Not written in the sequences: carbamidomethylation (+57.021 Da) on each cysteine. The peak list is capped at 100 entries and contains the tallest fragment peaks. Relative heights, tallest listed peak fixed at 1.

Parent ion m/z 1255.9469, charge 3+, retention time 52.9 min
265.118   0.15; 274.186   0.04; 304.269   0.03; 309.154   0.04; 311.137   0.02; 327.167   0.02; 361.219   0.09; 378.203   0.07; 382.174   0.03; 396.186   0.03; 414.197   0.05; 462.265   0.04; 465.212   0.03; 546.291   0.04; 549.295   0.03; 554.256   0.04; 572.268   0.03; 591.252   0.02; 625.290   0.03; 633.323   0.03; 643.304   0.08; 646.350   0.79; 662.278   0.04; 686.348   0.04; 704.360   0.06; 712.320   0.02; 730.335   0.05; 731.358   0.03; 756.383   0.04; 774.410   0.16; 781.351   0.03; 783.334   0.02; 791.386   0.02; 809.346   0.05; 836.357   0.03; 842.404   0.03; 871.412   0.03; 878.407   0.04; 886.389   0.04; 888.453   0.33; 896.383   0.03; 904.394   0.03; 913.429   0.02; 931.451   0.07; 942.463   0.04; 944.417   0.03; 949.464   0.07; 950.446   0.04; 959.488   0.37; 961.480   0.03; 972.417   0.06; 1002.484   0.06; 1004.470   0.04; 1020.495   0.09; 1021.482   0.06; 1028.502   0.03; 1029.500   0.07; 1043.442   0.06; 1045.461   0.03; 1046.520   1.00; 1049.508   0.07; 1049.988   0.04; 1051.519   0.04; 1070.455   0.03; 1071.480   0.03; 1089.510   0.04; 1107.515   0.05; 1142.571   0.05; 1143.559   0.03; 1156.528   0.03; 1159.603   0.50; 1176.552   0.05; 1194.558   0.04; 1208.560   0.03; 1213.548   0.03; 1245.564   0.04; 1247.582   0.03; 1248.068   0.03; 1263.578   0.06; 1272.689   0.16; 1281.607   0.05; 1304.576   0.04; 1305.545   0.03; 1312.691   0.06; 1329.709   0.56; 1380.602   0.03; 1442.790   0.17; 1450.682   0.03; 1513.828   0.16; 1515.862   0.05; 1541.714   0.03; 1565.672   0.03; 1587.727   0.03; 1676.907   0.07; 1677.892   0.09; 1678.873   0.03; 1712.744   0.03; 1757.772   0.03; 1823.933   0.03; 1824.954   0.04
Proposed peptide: TYLPASASSAASSSPYSEGGAFYALGLISANQPSTSVR (prob. 99%)
Mods: none
Elemental formula: C165H253N43O58
Calculated mass: 3764.8170 Da
Mass error: +0.5 ppm
Source protein: Proteasome/cyclosome repeat-containing protein (TGGT1_263060, S7UY70)
Residues: 355-392
Neutral mass: 3764.819 Da
Stretches of unproven order: T1-Y2, P4-A5, S9-A10, S14-Y16, S17-E18, G19-F22, V37-R38
Fragment ions: {"265.118": "b2", "274.186": "y2", "311.137": "int(FY)", "327.167": "int(PASA)", "361.219": "y3", "378.203": "b3", "382.174": "int(AFY)", "414.197": "int(QPST)", "462.265": "y4", "546.291": "b5", "549.295": "y5", "633.323": "b6", "646.350": "y6", "686.348": "b7-H2O", "704.360": "b7", "774.410": "y7", "791.386": "b8", "888.453": "y8", "931.451": "b10-H2O", "942.463": "y9-NH3", "949.464": "b10", "959.488": "y9", "1002.484": "b11-H2O", "1020.495": "b11", "1028.502": "y10-H2O", "1029.500": "y10-NH3", "1046.520": "y10", "1089.510": "b12-H2O", "1142.571": "y11-NH3", "1159.603": "y11", "1176.552": "b13-H2O", "1194.558": "b13", "1263.578": "b14-H2O", "1272.689": "y12", "1312.691": "y13-NH3", "1329.709": "y13", "1442.790": "y14", "1513.828": "y15", "1541.714": "b16", "1676.907": "y16", "1757.772": "b18"}

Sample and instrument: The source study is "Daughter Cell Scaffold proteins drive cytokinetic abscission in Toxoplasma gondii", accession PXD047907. The sample was prepared from Toxoplasma gondii GT1. Tachyzoite lysates immunoprecipitated with anti-HA (Protein A beads); inputs urea/trypsin digested, IPs digested with iST kit (Trypsin/LysC); nanoLC C18 90 min gradient on Q Exactive HF, DDA top20 HCD. The sample: material: tachyzoites. The proteins had been digested by trypsin.